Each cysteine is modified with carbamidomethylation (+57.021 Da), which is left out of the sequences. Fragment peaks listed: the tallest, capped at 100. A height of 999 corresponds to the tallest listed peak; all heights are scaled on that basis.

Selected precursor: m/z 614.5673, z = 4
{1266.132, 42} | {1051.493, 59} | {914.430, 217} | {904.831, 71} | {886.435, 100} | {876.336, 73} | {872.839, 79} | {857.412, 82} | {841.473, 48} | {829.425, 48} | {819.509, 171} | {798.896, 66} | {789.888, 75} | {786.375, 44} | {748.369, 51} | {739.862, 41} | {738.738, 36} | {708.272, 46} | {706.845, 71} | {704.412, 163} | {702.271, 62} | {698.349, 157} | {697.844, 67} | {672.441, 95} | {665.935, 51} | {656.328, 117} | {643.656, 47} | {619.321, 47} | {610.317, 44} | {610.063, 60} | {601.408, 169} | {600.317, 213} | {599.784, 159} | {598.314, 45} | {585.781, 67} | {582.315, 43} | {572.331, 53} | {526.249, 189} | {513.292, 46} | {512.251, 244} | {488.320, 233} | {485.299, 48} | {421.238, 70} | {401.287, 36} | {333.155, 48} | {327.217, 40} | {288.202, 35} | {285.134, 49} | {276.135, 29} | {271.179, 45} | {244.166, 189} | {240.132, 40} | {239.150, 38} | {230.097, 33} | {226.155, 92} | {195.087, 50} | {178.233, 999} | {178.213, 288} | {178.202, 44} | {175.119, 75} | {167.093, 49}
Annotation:
244.166 → y2
704.412 → y6
841.473 → y7
421.238 → y7(2+)
619.321 → y16(3+)
327.217 → b3
513.292 → b4
600.317 → b5
857.412 → b7
914.430 → b8
1051.493 → b9
526.249 → b9(2+)
599.784 → b10(2+)
656.328 → b11(2+)
706.845 → b12(2+)
226.155 → y2-H2O
582.315 → b5-H2O
697.844 → b12-H2O(2+)
698.349 → b12-NH3(2+)
748.369 → b13-H2O(2+)
798.896 → b14-H2O(2+)
485.299 → a4
572.331 → a5
886.435 → a8
610.063 → precursor-H2O(4+)
610.317 → precursor-NH3(4+)
333.155 → internal GFQ
Suggested sequence: RLGWSPCGHFLTTTHGFQKPK
Certainty: confident
Not ruled out: -
PTMs: only the fixed ones
Precursor mass error: +0.9 ppm
Share of listed intensity explained: 42%
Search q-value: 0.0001
Measured neutral mass: 2454.240 Da

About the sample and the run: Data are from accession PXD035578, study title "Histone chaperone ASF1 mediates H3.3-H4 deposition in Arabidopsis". Sample: Arabidopsis thaliana. Sample conditions: strain: Col-0; method: IP-MS, 140 min gradient, Orbitrap. Digestion enzyme: trypsin. Fragmentation used: HCD.